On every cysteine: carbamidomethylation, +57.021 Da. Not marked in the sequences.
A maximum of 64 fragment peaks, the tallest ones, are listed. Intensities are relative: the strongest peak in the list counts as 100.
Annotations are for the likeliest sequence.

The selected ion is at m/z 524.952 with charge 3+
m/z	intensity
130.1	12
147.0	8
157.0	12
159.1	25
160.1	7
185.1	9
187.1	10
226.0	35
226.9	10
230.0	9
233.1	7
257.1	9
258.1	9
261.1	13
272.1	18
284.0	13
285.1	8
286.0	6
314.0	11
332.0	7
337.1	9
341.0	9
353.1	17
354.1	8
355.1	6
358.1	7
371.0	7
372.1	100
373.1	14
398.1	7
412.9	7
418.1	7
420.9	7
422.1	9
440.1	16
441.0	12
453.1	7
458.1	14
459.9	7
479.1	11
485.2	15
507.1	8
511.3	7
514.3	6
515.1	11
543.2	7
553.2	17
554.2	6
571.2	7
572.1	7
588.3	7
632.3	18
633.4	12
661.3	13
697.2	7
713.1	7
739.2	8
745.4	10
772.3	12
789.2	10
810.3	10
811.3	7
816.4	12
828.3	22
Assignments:
m/z 147.0: y1
m/z 372.1: y3
m/z 485.2: y4
m/z 632.3: y5
m/z 745.4: y6
m/z 816.4: y7
m/z 185.1: b2
m/z 314.0: b3
m/z 371.0: b4
m/z 458.1: b5
m/z 571.2: b6
m/z 828.3: b8
m/z 257.1: y2-H2O
m/z 258.1: y2-NH3
m/z 353.1: b4-H2O
m/z 440.1: b5-H2O
m/z 553.2: b6-H2O
m/z 810.3: b8-H2O
m/z 157.0: a2
m/z 543.2: a6
m/z 159.1: Imm-W
m/z 373.1: y3+i
m/z 554.2: b6-H2O+i
m/z 811.3: b8-H2O+i
Candidate: SPEGSIWAIFIPQK - confident, 99%
Intensity explained: 50% | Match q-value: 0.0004

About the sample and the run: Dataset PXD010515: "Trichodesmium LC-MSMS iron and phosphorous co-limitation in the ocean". In terms of species, the sample is from Trichodesmium erythraeum IMS101. Sample details: strain: IMS101. Proteins were subjected to digestion with trypsin. Which instrument? Orbitrap Fusion. Fragment tolerance: 0.5 m/z.